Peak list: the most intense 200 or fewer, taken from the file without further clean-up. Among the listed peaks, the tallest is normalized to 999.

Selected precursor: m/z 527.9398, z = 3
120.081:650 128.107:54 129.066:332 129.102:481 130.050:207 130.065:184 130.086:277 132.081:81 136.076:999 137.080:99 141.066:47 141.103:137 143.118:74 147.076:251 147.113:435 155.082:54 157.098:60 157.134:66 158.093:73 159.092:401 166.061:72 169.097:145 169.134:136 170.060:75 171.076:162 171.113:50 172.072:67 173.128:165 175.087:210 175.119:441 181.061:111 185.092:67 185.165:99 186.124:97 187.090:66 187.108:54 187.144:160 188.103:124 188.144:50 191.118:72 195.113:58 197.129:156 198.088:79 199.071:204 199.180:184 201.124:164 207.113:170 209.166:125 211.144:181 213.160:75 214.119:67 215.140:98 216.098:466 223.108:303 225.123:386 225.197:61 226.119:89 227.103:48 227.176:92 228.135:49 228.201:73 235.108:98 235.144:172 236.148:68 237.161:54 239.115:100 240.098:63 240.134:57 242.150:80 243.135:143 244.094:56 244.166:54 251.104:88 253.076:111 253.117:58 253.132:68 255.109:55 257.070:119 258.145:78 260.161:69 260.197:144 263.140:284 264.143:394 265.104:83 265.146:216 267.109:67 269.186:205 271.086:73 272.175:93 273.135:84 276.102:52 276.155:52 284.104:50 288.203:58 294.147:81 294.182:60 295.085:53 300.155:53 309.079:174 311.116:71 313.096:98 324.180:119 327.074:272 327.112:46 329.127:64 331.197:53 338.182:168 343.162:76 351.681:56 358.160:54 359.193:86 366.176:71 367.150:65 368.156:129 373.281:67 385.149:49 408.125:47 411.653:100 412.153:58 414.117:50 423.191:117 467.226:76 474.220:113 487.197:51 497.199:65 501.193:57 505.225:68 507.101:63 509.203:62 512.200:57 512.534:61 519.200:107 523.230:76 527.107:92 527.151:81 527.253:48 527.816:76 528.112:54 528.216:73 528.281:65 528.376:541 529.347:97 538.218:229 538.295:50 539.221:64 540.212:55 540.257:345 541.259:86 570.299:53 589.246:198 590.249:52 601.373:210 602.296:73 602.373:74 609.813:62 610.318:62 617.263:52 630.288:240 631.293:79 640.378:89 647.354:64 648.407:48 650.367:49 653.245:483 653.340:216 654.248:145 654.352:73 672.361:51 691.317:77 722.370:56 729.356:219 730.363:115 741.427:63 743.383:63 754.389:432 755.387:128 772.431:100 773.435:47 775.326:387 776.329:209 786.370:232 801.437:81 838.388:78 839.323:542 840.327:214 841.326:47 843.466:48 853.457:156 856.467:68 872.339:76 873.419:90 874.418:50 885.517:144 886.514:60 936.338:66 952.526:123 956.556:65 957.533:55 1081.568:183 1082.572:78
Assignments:
* 175.12 = y1+ +R
* 338.18 = y2+ +Y
* 540.26 = y3+ +W[Oxidation]
* 653.34 = y4+ +L
* 754.39 = y5+ +T
* 853.46 = y6+ +V
* 952.53 = y7+ +V
* 1081.57 = y8+ +E
* 609.81 = y9++ +H
* 263.14 = b2+ +VY
* 630.29 = b5+ +THE
* 729.36 = b6+ +V
* 158.09 = y1-NH3+
* 523.23 = y3-NH3+
* 235.14 = a2+
* 602.30 = a5+
* 366.18 = internal-HEV
* 368.16 = internal-THE
* 467.23 = internal-THEV
* 136.08 = Y immonium
* 159.09 = W immonium
* 137.08 = Y immonium iso1
* 236.15 = a2+ iso1
* 541.26 = y3+ iso1
* 610.32 = y9++ iso1
* 631.29 = b5+ iso1
* 730.36 = b6+ iso1
* 755.39 = y5+ iso1
* 1082.57 = y8+ iso1
Interpretation: VYTHEVVTLW[Oxidation]YR
How sure: high, 90%
Modified residues: oxidation on W10; Monoisotopic mass: 1580.7987 Da; Precursor mass error: -0.7 ppm; Matched intensity: 22%; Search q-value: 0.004

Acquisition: Derived from Homo sapiens. The sample: strain: MOLM-14; material: cells; genotype: NRAS G12C; extract: multiplexed kinase inhibitor bead enrichment. Cleaved with trypsin. Which instrument and fragmentation? Q Exactive HF and HCD.